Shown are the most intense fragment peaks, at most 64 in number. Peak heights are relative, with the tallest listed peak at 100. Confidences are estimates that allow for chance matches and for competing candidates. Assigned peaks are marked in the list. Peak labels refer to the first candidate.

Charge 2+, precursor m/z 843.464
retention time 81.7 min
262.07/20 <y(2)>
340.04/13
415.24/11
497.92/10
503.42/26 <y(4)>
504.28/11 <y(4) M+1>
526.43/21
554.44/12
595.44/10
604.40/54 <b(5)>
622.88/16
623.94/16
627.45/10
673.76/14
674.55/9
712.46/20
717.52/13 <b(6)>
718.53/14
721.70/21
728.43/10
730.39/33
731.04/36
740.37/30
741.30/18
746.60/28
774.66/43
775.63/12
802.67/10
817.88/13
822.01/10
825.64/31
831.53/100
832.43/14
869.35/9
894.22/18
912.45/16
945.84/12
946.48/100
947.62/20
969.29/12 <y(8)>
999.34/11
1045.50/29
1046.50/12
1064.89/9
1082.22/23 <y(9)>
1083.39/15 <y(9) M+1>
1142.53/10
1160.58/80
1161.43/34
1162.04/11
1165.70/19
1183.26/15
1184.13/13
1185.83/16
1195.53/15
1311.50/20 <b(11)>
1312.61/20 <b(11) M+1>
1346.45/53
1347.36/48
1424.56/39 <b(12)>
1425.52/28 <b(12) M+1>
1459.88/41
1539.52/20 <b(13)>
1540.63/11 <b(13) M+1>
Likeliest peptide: YQALKIHAEEKLDK (90%)
Mods: none
Elemental formula: C76H124N20O23
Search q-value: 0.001
Precursor neutral mass: 1684.913 Da
Order not fixed by the main ion series: Y1-K5, H7-E10

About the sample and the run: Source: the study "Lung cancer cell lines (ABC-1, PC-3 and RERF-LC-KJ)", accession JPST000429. Organism(s): Homo sapiens. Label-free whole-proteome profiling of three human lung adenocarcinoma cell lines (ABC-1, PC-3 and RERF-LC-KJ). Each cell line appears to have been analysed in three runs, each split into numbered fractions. Recorded for this sample: strain: RERF-LC-KJ; material: cells; health: lung adenocarcinoma. Proteins were digested with trypsin. How were the spectra acquired? On LTQ Orbitrap, using CID. MS2 resolution: low (0.5 m/z tolerance).